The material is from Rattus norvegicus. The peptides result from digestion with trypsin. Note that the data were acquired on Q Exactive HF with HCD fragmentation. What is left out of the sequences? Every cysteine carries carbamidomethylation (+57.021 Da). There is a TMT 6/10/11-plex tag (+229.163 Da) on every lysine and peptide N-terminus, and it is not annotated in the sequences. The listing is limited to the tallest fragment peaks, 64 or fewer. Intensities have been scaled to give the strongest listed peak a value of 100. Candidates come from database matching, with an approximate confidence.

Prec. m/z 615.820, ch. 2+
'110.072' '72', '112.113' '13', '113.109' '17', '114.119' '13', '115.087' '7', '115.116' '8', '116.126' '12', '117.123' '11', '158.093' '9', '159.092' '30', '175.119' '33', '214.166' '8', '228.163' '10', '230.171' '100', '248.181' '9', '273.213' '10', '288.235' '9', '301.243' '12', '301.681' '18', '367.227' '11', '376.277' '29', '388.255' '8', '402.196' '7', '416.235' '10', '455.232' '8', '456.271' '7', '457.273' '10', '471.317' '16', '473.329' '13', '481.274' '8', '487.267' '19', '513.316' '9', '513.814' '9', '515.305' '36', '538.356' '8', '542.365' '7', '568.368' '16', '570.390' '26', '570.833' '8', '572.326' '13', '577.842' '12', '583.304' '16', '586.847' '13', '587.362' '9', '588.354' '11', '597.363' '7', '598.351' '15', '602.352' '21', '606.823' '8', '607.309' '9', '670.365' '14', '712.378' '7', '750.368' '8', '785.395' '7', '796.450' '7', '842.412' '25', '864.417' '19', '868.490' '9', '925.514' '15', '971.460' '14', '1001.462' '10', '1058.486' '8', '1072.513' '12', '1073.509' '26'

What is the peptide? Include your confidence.
HNWGQGFR (confident)

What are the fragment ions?
imm. H: 110.07
y1-NH3: 158.09
imm. W: 159.09
y1: 175.12
tag ion: 230.17
b1: 367.23
b6++: 455.23
b2: 481.27
parent-H2O++: 606.82
parent-NH3++: 607.31
y6: 750.37
y7: 864.42

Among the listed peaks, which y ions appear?
y1, y6 and y7.

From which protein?
Derlin (Derl1, A0A9K3Y8E4), residues 240 to 247.

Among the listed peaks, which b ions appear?
b1, b2 and b6.